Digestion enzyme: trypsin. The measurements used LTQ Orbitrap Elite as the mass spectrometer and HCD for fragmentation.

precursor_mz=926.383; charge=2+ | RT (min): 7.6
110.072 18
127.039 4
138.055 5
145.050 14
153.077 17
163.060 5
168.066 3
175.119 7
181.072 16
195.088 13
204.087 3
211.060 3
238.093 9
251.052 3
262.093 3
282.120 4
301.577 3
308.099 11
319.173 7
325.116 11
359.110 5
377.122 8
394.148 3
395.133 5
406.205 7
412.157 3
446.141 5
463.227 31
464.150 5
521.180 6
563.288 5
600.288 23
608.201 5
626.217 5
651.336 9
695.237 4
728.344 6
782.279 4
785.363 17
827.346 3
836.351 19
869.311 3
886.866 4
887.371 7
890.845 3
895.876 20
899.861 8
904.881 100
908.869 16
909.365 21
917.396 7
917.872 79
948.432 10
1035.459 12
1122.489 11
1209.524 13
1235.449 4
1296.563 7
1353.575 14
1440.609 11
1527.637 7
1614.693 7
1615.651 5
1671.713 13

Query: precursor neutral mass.
Neutral mass = 2 × (m/z − 1.00728) = 1850.751 Da.

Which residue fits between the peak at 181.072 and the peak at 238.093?
The gap amounts to 57.021; the matching residue is glycine (G) at residue mass 57.021.

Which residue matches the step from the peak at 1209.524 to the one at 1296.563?
Subtraction gives 87.039, which matches the residue mass of serine (S) (87.032).

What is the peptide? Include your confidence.
[Carbamyl]-HGSSSGSSSSYGQHGSGSR (prob. 0.90)

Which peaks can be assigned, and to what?
  175.119 y1
  319.173 y3
  406.205 y4
  463.227 y5
  600.288 y6
  728.344 y7
  785.363 y8
  948.432 y9
  1035.459 y10
  1122.489 y11
  1209.524 y12
  1296.563 y13
  1353.575 y14
  1440.609 y15
  1527.637 y16
  1671.713 y18
  836.351 y18(2+)
  181.072 b1
  238.093 b2
  412.157 b4
  827.346 y18-H2O(2+)
  394.148 b4-H2O
  1235.449 b13-NH3
  153.077 a1
  917.872 precursor-NH3(2+)
  195.088 int(HG)
  282.120 int(HGS)
  110.072 H immonium

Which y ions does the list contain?
y1, y3, y4, y5, y6, y7, y8, y9, y10, y11, y12, y13, y14, y15, y16 and y18.

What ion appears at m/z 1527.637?
Assignment for m/z 1527.637: y16, i.e. the last 16 residues (SSGSSSSYGQHGSGSR), charge 1+.